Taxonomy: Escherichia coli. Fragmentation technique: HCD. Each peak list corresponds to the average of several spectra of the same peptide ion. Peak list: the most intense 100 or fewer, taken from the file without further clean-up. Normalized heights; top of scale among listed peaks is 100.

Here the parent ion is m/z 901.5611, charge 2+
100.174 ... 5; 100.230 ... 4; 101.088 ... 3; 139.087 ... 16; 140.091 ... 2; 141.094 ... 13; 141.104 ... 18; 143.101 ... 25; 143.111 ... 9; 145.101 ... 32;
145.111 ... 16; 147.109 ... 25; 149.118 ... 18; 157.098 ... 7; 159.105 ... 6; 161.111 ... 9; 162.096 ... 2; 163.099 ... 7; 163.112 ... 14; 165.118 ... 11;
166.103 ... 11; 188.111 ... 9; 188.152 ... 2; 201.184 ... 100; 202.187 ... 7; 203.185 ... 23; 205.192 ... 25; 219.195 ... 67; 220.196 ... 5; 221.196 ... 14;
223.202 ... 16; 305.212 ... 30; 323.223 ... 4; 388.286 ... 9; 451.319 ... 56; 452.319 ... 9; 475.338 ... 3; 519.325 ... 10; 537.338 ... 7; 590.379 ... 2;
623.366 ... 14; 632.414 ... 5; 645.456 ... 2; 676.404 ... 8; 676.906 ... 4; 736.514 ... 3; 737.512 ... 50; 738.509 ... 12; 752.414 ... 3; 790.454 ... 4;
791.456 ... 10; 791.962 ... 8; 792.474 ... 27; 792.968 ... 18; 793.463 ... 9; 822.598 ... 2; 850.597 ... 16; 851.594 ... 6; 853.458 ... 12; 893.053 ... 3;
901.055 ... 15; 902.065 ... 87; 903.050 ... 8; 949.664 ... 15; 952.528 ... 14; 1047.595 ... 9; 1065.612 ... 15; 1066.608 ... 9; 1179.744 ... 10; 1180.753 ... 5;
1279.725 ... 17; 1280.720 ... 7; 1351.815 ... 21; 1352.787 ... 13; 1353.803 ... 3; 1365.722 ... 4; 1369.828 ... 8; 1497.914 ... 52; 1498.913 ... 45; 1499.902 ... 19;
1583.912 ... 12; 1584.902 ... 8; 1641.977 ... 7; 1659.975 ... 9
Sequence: [iTRAQ8plex]-K[iTRAQ8plex]IVTEGDK[iTRAQ8plex]
Reliability: very strong, 99%
Modified residues: an iTRAQ 8-plex tag on the N-terminus, an iTRAQ 8-plex tag on K1 and an iTRAQ 8-plex tag on K8; Cleavages seen: 6 of 7; From protein: Stationary-phase-induced ribosome-associated protein (sra, P68191); Species: Escherichia coli; Order not fixed by the main ion series: G6-D7
Identified fragments:
- y1 +K[iTRAQ8plex], 451.319
- y3 +GD, 623.366
- y4 +E, 752.414
- y5 +T, 853.458
- y6 +V, 952.528
- y7 +I, 1065.612
- b1 +[iTRAQ8plex]-K[iTRAQ8plex], 737.512
- b2 +I, 850.597
- b3 +V, 949.664
- b5 +TE, 1179.744
- b5++, 590.379
- b7 +GD, 1351.815
- b7++, 676.404
- y7-H2O, 1047.595
- a2, 822.598
- precursor-NH3++, 893.053
- tag ion, 305.212
- y1 13C, 452.319
- b7++ 13C, 676.906
- b1 13C, 738.509
- b2 13C, 851.594
- y7 13C, 1066.608
- b5 13C, 1180.753